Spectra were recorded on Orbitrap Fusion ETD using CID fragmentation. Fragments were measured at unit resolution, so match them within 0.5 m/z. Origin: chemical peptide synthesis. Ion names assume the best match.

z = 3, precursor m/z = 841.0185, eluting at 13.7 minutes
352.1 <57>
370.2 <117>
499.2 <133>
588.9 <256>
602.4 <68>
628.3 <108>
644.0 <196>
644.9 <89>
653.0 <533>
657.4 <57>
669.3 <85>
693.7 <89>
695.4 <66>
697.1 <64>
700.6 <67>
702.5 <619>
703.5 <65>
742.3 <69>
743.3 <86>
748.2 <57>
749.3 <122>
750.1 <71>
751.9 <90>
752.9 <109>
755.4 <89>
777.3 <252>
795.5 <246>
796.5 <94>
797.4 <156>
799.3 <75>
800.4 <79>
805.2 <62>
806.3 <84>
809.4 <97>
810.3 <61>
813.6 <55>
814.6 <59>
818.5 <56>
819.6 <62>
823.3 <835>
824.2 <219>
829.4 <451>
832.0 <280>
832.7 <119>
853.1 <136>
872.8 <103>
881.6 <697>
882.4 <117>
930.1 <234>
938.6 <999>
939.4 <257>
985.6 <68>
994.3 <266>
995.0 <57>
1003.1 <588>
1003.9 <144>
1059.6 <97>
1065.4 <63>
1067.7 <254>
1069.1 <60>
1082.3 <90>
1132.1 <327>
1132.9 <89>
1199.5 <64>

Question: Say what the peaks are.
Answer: y_10++ = 588.9, y_11++ +Q = 653.0, y_12++ +V = 702.5, y_13++ +V = 751.9, y_14++ +S = 795.5, y_15++ +D = 853.1, y_16++ +G = 881.6, y_18++ +EN = 1003.1, y_18+++ = 669.3, y_19++ +E = 1067.7, y_20++ +E = 1132.1, y_20+++ = 755.4, b_3-H2O = 370.2, b_4-H2O = 499.2, b_6-H2O = 742.3, b_7-H2O = 799.3, b_7-NH3 = 800.4, b_11-H2O = 1199.5, y_5-H2O or b_5-H2O = 628.3, y_17++ or b_17++ = 938.6

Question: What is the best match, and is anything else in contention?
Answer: EEEEENGDSVVQNNNTSQM(ox)SHK
ID confidence: 99%

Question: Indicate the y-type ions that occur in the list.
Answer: y10, y11, y12, y13, y14, y15, y16, y18, y19 and y20.

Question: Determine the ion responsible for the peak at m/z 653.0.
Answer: The signal at m/z 653.0 corresponds to y_11++, namely the last 11 residues (QNNNTSQMSHK), charge 2+.